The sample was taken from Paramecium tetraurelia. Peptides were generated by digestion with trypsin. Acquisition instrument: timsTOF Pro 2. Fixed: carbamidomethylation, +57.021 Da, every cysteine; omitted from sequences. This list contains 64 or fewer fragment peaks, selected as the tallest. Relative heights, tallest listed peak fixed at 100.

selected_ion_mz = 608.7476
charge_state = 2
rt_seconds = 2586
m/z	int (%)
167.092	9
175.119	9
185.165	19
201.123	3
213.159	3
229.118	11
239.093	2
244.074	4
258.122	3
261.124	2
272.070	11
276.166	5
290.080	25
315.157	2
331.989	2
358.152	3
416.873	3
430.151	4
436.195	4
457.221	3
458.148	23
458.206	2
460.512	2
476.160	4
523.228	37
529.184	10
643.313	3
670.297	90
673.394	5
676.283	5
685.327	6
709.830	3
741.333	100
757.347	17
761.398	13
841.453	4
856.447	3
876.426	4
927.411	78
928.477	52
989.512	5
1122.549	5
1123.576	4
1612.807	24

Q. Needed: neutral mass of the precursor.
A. First m/z − 1.00728, then × 2: 1215.481 Da.

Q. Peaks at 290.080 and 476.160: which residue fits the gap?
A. The spacing comes out at 186.080. That corresponds to tryptophan (W), residue mass 186.079.

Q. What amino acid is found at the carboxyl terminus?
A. Arginine, written R.

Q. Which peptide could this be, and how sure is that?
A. ECWAFSCTR
P(correct): 99%
Other contenders: none

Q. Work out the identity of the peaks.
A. y_1 175.119 | internal WA 258.122 | b_2-18 272.070 | y_2 276.166 | b_2 290.080 | y_3 436.195 | b_3-18 458.148 | b_3 476.160 | y_4 523.228 | b_4-18 529.184 | y_5 670.297 | y_6 741.333 | y_7 927.411

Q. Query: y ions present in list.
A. y1, y2, y3, y4, y5, y6 and y7.